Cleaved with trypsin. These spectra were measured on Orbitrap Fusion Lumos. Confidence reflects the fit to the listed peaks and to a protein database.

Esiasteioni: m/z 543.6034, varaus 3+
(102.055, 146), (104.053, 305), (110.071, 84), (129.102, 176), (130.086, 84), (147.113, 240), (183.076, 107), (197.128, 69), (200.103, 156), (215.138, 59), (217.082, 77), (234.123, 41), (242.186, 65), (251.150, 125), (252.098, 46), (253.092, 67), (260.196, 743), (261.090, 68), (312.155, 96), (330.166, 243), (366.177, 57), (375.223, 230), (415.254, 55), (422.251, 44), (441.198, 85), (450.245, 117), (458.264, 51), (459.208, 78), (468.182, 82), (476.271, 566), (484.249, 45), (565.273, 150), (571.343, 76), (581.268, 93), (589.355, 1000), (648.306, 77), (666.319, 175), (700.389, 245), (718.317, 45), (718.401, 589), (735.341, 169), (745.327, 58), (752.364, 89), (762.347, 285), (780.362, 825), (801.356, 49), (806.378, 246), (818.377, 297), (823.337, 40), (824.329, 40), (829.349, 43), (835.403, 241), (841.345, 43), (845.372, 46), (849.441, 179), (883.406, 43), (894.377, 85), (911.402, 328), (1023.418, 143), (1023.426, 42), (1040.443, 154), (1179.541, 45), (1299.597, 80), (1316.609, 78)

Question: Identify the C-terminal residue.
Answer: K (lysine).

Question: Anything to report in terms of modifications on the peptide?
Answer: No modification to report.

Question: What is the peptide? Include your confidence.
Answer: {"AQLHDTNMELTDLK": "99%"}

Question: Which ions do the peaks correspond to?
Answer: 102.055 is immonium E | 104.053 is immonium M | 110.071 is immonium H | 129.102 is y1-H2O | 130.086 is y1-NH3 | 147.113 is y1 | 183.076 is b2-NH3 | 197.128 is int LT-H2O | 200.103 is b2 | 215.138 is int LT | 217.082 is int DT | 242.186 is y2-H2O | 251.150 is int LH | 253.092 is int HD | 260.196 is y2 | 261.090 is int ME | 312.155 is int LTD-H2O | 330.166 is int LTD | 366.177 is int LHD | 375.223 is y3 | 422.251 is a4 | 450.245 is b4 | 458.264 is y4-H2O | 459.208 is int ELTD | 468.182 is int HDTN | 476.271 is y4 | 565.273 is b5 | 571.343 is y5-H2O | 589.355 is y5 | 648.306 is b6-H2O | 666.319 is b6 | 700.389 is y6-H2O | 718.401 is y6 | 752.364 is a7 | 762.347 is b7-H2O | 780.362 is b7 | 849.441 is y7 | 883.406 is a8 | 894.377 is b8-NH3 | 911.402 is b8 | 1023.418 is b9-NH3 | 1040.443 is b9 | 1299.597 is y11-NH3 | 1316.609 is y11

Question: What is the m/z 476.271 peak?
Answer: That's y4 at m/z 476.271, in other words the last 4 residues (TDLK), charge 1+.

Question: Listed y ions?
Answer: y1, y2, y3, y4, y5, y6, y7 and y11.

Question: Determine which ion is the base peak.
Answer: At m/z 589.355 the ion is y5, which denotes the last 5 residues (LTDLK), charge 1+.

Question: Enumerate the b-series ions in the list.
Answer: b2, b4, b5, b6, b7, b8 and b9.